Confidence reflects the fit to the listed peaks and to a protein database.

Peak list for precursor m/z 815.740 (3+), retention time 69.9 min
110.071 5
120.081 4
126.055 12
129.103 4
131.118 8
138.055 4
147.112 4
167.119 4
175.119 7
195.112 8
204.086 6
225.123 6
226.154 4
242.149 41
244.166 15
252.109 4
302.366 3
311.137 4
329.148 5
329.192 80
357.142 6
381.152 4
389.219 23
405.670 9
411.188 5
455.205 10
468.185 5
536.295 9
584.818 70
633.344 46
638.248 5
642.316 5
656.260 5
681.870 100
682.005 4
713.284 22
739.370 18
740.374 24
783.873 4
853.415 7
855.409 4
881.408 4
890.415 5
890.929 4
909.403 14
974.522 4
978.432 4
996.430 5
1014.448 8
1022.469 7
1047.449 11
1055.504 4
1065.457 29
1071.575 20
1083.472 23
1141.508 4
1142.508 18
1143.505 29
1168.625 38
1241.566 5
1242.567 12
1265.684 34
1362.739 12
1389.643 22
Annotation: 175.12 (y_1 +R), 974.52 (y_10), 1071.58 (y_11 +P), 536.30 (y_11++), 1168.63 (y_12 +P), 584.82 (y_12++), 1265.68 (y_13 +P), 633.34 (y_13++), 1362.74 (y_14 +P), 681.87 (y_14++), 252.11 (b_2 +HN), 381.15 (b_3 +E), 468.19 (b_4 +S), 656.26 (b_6 +ST), 713.28 (b_7 +G), 357.14 (b_7++), 405.67 (b_8++ +P), 909.40 (b_9 +V), 455.21 (b_9++), 996.43 (b_10 +S), 1083.47 (b_11 +S), 638.25 (b_6-H2O), 978.43 (b_10-H2O), 1065.46 (b_11-H2O), 881.41 (a_9), 167.12 (PP-CO internal), 195.11 (PP internal), 389.22 (PPPP internal), 110.07 (imm(H))
Candidate peptides:
1) HNESSTGPVSSPPPPGGPLTLSSSR (confident, 99%)
PTMs: none
Monoisotopic mass: 2444.1932 Da
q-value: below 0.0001
Taxon: Mus musculus

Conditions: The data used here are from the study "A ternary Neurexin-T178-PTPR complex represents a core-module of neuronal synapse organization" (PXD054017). Organisms in this study: Mus musculus and Rattus norvegicus. Sample conditions: material: brain membrane fraction; treatment: none (input membranes); method: Q Exactive HF-X, HCD top25. Proteins were subjected to digestion with trypsin. Fragmentation mode: HCD.